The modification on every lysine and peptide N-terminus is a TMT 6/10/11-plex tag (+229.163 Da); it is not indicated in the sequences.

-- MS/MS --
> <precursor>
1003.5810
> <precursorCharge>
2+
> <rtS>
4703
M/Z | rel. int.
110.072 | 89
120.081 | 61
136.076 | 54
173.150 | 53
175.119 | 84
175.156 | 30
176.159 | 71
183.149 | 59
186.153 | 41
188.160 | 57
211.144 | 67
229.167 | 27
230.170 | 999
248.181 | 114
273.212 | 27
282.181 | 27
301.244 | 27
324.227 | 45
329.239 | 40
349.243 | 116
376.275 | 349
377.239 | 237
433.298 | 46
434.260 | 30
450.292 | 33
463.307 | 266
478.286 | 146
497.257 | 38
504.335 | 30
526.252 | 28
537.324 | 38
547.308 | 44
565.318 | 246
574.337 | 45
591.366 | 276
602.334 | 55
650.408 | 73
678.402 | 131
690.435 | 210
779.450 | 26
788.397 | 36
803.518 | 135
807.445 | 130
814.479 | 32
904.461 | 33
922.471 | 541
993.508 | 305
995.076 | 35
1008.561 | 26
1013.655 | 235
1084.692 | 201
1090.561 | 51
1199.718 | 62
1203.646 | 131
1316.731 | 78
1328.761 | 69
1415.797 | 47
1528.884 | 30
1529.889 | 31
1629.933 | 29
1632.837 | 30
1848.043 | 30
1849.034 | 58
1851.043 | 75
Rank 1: FTSIEDAPIIVQSK - 99%
Chemical formula: C86[13C]8H154N18[15N]2O27 | Theoretical neutral mass: 2005.1501 Da | Precursor error: -1.3 ppm | Source protein: Nebulin (NEB, F6U1P4) | Residues: 989-1002 | Organism: Equus caballus
Assigned peaks:
376.275  y1
463.307  y2
591.366  y3
690.435  y4
803.518  y5
1013.655  y7
1084.692  y8
1199.718  y9
1328.761  y10
1528.884  y12
1629.933  y13
377.239  b1
478.286  b2
565.318  b3
678.402  b4
807.445  b5
922.471  b6
993.508  b7
1090.561  b8
1203.646  b9
1316.731  b10
1415.797  b11
574.337  y3-17
547.308  b3-18
904.461  b6-18
349.243  a1
450.292  a2
537.324  a3
650.408  a4
779.450  a5
995.076  precursor-17(2+)
183.149  int. PI-28
211.144  int. PI
282.181  int. API
324.227  int. PII
120.081  imm F
230.170  intact tag
1529.889  y12 isotope

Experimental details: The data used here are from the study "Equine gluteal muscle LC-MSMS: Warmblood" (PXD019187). The biological material was derived from Equus caballus. The protein sample was treated with trypsin for digestion. Note that the instrument was Q Exactive HF.